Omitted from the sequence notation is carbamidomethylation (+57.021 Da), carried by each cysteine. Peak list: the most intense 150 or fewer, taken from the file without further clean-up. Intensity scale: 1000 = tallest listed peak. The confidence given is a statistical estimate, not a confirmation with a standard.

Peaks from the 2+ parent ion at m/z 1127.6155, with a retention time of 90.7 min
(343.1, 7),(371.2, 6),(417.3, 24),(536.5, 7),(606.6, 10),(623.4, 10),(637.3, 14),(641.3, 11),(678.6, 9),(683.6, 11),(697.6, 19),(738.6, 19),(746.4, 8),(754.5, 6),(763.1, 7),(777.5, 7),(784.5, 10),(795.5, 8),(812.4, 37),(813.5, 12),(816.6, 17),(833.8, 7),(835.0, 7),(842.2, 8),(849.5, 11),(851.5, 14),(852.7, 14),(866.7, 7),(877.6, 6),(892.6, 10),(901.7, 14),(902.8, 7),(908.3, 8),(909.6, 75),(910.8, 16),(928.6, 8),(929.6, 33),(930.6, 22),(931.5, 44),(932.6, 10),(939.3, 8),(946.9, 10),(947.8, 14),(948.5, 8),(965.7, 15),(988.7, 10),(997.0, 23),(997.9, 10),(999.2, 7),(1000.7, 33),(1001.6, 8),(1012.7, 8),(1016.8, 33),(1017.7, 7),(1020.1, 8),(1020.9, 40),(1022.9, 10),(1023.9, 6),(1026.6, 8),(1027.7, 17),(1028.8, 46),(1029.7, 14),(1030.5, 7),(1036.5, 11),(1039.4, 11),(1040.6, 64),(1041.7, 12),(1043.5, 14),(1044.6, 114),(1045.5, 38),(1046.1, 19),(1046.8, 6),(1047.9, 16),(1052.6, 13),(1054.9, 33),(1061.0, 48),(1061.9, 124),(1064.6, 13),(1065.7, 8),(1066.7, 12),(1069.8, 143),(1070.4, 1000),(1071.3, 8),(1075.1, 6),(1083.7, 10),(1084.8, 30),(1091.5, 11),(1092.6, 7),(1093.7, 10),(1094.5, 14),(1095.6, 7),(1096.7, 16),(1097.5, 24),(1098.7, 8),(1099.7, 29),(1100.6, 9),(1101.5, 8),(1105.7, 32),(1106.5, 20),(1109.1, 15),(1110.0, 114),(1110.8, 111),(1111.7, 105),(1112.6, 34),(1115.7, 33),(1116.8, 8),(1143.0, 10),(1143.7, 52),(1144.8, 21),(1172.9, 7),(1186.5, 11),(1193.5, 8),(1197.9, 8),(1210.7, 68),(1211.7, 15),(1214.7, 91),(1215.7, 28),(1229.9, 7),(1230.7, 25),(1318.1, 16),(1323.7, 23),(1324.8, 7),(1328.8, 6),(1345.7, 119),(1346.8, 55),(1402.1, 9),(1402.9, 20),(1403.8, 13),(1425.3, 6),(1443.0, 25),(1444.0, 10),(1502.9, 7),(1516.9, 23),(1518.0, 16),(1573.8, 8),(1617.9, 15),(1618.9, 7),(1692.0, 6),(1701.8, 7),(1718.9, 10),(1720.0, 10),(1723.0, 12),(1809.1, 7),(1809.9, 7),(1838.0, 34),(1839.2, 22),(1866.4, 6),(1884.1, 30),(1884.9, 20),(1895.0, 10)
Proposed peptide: DVR(+6.02)PSQELIVAMGNTTLGNVK(+6.02) (almost certain, 99%)
PTMs: a heavy SILAC label on R3 and a heavy SILAC label on K21
Molecular formula: C83[13C]12H164N28O32S
Theoretical neutral mass: 2253.2190 Da
Share of listed intensity explained: 46%
Bond coverage: 7 of 20
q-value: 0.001
Species: Saccharomyces cerevisiae
Explained peaks: {"909.6": "y9+", "1040.6": "y10+", "1210.7": "y12+", "1323.7": "y13+", "1070.4": "y20++", "931.5": "b8+", "1044.6": "b9+", "1143.7": "b10+", "1214.7": "b11+", "1345.7": "b12+", "1516.9": "b14+", "1115.7": "a10+", "910.8": "y9+ isotope", "932.6": "b8+ isotope", "1041.7": "y10+ isotope", "1045.5": "b9+ isotope", "1144.8": "b10+ isotope", "1211.7": "y12+ isotope", "1215.7": "b11+ isotope", "1324.8": "y13+ isotope", "1346.8": "b12+ isotope", "1518.0": "b14+ isotope"}

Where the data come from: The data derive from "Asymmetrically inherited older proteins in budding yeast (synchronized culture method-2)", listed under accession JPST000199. Species: Saccharomyces cerevisiae. Sample details: run type: fraction series; material: daughter cells; time: one synchronized cell cycle from virgin G1 cells; fraction: 11. The sample was digested using trypsin. The peptides were measured on LTQ Orbitrap. Expect fragment mass errors of up to 0.5 m/z.